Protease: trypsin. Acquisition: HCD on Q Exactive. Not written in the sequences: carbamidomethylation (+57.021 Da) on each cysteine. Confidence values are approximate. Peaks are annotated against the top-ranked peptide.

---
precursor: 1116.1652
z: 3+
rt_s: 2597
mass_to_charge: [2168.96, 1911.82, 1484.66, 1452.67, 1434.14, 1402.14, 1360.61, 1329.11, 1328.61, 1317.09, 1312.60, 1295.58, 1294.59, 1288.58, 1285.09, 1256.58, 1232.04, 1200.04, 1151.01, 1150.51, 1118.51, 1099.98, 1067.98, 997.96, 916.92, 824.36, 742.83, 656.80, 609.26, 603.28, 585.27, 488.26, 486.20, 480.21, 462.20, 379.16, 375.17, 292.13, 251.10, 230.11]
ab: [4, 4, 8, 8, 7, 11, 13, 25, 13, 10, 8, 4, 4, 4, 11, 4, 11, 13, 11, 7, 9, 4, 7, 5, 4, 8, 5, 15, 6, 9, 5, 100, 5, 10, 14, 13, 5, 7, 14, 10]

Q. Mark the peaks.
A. 488.26 = y4, 1329.11 = y23-CH4SO++ isotope, 656.80 = y10++, 462.20 = b4-H2O, 251.10 = b2, 1200.04 = y20-CH4SO++, 1328.61 = y23-CH4SO++, 379.16 = b3, 1360.61 = y23++, 1402.14 = y24-CH4SO++, 1232.04 = y20++, 1285.09 = y22-CH4SO++, 1151.01 = y19++ isotope, 1317.09 = y22++, 480.21 = b4, 230.11 = int. QT, 1118.51 = y19-CH4SO++, 603.28 = y5, 1312.60 = y10, 824.36 = y13++, 1434.14 = y24++, 1150.51 = y19++, 292.13 = int. YQ, 1067.98 = y18-CH4SO++, 609.26 = b5-H2O, 997.96 = y16++, 375.17 = y6-NH3++, 742.83 = y12++, 1295.58 = y10-NH3, 1099.98 = y18++, 1288.58 = y21++, 1256.58 = y21-CH4SO++, 1294.59 = y10-H2O

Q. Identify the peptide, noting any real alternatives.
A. SYQTFSGLYTGM[Oxidation]YAIYGDNREFYN[Deamidated]GQQR
Confidence in the match: confident

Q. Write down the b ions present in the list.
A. b2, b3 and b4.